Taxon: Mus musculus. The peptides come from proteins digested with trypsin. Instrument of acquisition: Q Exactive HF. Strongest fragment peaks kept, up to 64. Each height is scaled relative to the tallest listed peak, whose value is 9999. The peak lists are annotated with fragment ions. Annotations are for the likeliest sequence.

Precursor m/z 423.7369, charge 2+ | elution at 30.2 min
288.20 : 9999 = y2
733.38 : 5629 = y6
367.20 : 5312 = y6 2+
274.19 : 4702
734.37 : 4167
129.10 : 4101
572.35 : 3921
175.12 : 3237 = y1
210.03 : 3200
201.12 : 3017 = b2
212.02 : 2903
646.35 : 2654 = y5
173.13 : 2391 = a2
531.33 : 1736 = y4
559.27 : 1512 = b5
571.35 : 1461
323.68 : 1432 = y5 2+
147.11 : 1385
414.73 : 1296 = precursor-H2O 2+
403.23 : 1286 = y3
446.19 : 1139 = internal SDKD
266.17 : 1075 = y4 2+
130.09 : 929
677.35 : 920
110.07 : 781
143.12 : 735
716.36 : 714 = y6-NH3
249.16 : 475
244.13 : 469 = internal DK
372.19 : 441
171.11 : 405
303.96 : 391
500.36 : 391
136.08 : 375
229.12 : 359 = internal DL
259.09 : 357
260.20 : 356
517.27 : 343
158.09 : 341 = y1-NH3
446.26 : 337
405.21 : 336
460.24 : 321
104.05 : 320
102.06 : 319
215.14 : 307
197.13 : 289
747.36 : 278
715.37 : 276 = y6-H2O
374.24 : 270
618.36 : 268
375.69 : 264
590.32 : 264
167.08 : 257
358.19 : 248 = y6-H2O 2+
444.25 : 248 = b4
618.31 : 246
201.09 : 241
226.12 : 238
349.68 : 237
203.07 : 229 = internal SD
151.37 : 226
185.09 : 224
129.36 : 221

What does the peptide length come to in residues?
The peptide has 7 residues.

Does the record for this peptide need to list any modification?
None.

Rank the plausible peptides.
LSDKDLR
Estimated confidence: 99%
Probable co-eluting peptide: IGSTDNIK [z=2] - y1 (147.11), b2 (171.11), y2 (260.20), y3 (374.24), y5 (590.32), y6 (677.35), y7 (734.37)